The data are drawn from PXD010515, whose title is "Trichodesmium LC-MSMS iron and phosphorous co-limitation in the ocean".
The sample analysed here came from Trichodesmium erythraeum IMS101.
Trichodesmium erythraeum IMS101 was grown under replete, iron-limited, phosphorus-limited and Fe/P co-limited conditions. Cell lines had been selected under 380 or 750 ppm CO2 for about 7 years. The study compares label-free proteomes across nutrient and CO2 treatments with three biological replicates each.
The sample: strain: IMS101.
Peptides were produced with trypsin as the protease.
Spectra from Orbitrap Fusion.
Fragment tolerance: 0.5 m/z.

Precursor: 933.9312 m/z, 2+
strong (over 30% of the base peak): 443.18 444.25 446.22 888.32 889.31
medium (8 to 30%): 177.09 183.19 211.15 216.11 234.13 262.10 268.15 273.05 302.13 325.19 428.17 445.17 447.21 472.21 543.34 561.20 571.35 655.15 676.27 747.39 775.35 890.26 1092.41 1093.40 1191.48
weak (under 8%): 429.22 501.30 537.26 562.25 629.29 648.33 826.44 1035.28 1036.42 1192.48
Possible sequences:
1. GFPLGGFVGFPDDDPDSK (prob. 99%)
Modifications: none; Theoretical neutral mass: 1865.8472 Da; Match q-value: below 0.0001; Protein: Zinc metalloprotease (Tery_3268, Q10ZE4); Location: 57-74; Organism: Trichodesmium erythraeum; Measured neutral mass: 1865.848 Da; Order not fixed by the main ion series: G1-P3, L4-G5, G6-F7, P11-D13, P15-D16, S17-K18
Interpreted peaks:
177.09 a2
216.11 y2-H2O
234.13 y2
302.13 b3
428.17 y4-H2O
444.25 a5
446.22 y4
447.21 y4 M+1
472.21 b5
501.30 a6
561.20 y5
562.25 y5 M+1
648.33 a7
676.27 y6 or b7
747.39 a8
775.35 b8
888.32 y8
889.31 y8 M+1
1035.28 y9
1092.41 y10
1093.40 y10 M+1
1191.48 y11
1192.48 y11 M+1